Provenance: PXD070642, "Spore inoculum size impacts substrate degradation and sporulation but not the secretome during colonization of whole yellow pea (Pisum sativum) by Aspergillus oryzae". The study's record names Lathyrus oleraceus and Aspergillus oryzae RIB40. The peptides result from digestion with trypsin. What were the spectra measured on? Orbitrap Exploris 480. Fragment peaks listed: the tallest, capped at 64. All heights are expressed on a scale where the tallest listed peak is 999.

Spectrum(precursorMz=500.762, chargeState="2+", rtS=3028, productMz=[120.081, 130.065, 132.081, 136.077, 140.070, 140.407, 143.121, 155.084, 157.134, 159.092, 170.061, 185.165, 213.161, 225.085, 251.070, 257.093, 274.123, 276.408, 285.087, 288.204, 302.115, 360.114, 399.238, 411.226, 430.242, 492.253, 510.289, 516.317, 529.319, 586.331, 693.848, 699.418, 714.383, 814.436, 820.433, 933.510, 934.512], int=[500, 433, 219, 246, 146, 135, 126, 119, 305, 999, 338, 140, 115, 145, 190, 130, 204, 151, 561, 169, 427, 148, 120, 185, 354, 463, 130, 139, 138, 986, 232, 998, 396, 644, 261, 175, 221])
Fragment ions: Imm-W at 159.092, a2 at 274.123, b2 at 302.115, y4 at 430.242, prec-NH3^2+ at 492.253, y5 at 529.319, y6 at 586.331, y7 at 699.418, y8 at 814.436
Putative peptide: WDIGVTGPR
Confidence in the match: 99%
Molecular formula: C45H69N13O13
Theoretical neutral mass: 999.5138 Da
Intensity explained: 46%
Protein match: DNA, SC102 (AO090102000089, Q2UB67)
Residues: 185-193
Taxon: Aspergillus oryzae
Measured neutral mass: 999.509 Da
Stretches of unproven order: T6-R9